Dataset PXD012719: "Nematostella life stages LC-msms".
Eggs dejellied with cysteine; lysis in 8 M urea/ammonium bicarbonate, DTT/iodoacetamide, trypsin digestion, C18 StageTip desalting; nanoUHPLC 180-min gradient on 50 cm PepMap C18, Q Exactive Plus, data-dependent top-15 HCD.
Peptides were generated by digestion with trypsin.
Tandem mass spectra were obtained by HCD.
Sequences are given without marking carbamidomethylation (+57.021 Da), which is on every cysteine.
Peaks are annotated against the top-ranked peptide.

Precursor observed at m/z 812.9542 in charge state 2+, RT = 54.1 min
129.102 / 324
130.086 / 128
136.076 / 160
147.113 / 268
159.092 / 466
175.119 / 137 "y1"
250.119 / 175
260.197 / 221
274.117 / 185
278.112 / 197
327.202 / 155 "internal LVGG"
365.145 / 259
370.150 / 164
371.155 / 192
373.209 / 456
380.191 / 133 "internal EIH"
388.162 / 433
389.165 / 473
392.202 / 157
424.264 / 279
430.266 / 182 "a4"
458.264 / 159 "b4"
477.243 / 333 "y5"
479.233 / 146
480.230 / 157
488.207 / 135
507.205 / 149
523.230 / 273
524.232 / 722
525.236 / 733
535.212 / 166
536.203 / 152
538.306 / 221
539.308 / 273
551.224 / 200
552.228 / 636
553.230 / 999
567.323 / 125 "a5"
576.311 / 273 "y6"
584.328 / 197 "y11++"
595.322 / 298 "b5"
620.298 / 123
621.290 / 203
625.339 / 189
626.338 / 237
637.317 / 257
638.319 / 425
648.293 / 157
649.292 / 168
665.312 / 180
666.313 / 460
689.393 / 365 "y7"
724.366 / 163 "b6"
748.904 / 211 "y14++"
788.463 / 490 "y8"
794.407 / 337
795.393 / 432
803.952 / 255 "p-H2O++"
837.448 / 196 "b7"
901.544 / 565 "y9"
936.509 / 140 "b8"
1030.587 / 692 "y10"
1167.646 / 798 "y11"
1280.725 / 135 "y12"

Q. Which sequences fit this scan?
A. KSEIHEIVLVGGSTR - secure

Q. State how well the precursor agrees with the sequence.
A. Theoretical m/z = 812.9545, thus error = -0.4 ppm.

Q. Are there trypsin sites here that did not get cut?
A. The chain stayed uncut after K1, which makes 1.

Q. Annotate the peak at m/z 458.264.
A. Assignment for m/z 458.264: b4, i.e. the first 4 residues (KSEI), charge 1+.

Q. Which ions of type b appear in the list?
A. b4, b5, b6, b7 and b8.